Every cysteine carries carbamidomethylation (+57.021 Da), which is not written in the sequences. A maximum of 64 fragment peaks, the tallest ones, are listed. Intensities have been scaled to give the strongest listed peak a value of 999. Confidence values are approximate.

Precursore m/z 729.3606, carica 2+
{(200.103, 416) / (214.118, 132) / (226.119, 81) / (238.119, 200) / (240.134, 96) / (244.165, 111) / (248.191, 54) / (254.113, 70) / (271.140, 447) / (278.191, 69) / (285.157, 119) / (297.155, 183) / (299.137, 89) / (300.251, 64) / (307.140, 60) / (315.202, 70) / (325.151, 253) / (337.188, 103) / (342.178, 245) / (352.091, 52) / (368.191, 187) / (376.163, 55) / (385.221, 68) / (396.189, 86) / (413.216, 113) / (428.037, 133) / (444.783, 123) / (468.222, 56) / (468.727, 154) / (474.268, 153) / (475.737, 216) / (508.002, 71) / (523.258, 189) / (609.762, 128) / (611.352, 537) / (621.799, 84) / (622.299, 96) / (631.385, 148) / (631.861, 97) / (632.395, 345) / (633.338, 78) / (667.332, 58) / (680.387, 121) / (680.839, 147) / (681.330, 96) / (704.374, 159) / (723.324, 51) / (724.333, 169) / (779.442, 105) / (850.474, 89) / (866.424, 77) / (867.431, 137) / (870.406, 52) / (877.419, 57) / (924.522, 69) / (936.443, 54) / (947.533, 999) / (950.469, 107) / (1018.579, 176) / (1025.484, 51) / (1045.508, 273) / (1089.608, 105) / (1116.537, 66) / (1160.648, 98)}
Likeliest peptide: AQAAAPAS[+79.9663]VPAQAPK
Reliability: confident
Precursor error: -0.6 ppm
Matched intensity: 55%
Organism: Homo sapiens
Stretches of unproven order: A1-Q2, P6-A7, S8-V9, P10-Q12, P14-K15
Ions assigned: 200.103 = b2, 214.118 = AAA internal, 240.134 = AAP internal, 244.165 = y2, 254.113 = b3-NH3, 271.140 = b3, 297.155 = PAQ internal, 315.202 = y3, 325.151 = b4-NH3, 342.178 = b4, 368.191 = PAQA internal, 385.221 = a5, 396.189 = b5-NH3, 413.216 = b5, 474.268 = y10-H3PO4(2+), 523.258 = y10(2+), 611.352 = y6, 779.442 = y8-H3PO4, 850.474 = y9-H3PO4, 877.419 = y8, 947.533 = y10-H3PO4, 1045.508 = y10, 1089.608 = y12-H3PO4, 1116.537 = y11, 1160.648 = y13-H3PO4

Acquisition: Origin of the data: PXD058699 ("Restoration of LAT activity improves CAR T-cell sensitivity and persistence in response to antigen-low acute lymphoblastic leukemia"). Taxon: Homo sapiens. Recorded for this sample: strain: Jurkat (CD22BBz CAR clone) co-incubated with NALM6; material: cells; time: 15 min co-incubation; extract: phosphopeptides (TiO2 and Fe-NTA enrichment); fraction: high pH fraction 5. Peptides were produced with trypsin as the protease. Peptides were fragmented with HCD and the spectra were recorded on Q Exactive HF-X.